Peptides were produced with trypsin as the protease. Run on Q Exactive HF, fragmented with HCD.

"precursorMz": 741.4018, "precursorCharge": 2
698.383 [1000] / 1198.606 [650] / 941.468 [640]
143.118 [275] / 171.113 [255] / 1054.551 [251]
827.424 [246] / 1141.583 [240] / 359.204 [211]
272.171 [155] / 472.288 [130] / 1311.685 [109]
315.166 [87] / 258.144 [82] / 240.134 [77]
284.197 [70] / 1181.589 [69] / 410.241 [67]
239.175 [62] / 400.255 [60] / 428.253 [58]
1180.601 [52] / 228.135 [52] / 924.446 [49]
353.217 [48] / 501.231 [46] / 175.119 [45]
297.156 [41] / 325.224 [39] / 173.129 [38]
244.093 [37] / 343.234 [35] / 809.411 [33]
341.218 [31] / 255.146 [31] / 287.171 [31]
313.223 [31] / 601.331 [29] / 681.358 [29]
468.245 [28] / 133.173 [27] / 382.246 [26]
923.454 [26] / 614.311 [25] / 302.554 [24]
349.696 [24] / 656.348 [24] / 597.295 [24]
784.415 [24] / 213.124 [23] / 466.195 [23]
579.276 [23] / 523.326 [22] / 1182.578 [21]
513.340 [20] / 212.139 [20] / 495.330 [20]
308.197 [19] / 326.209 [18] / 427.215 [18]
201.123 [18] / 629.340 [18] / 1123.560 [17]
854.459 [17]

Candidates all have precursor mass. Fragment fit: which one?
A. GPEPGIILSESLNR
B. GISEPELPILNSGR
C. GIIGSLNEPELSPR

C - GIIGSLNEPELSPR. Looking at matched b and y ions, we get 1 for A, 5 for B and 18 for C.

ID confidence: confident, 99%
Explained peaks:
* 175.119 = y1
* 272.171 = y2
* 359.204 = y3
* 472.288 = y4
* 601.331 = y5
* 698.383 = y6
* 827.424 = y7
* 941.468 = y8
* 1054.551 = y9
* 1141.583 = y10
* 1198.606 = y11
* 1311.685 = y12
* 656.348 = y12^2
* 171.113 = b2
* 284.197 = b3
* 341.218 = b4
* 428.253 = b5
* 784.415 = b8
* 255.146 = y2-NH3
* 681.358 = y6-NH3
* 809.411 = y7-H2O
* 923.454 = y8-H2O
* 924.446 = y8-NH3
* 1180.601 = y11-H2O
* 1181.589 = y11-NH3
* 410.241 = b5-H2O
* 523.326 = b6-H2O
* 143.118 = a2
* 313.223 = a4
* 400.255 = a5
* 173.129 = int. SL-CO
* 201.123 = int. SL
* 228.135 = int. LN
* 240.134 = int. IGS-H2O
* 244.093 = int. NE
* 258.144 = int. IGS
* 297.156 = int. SLN-H2O
* 315.166 = int. SLN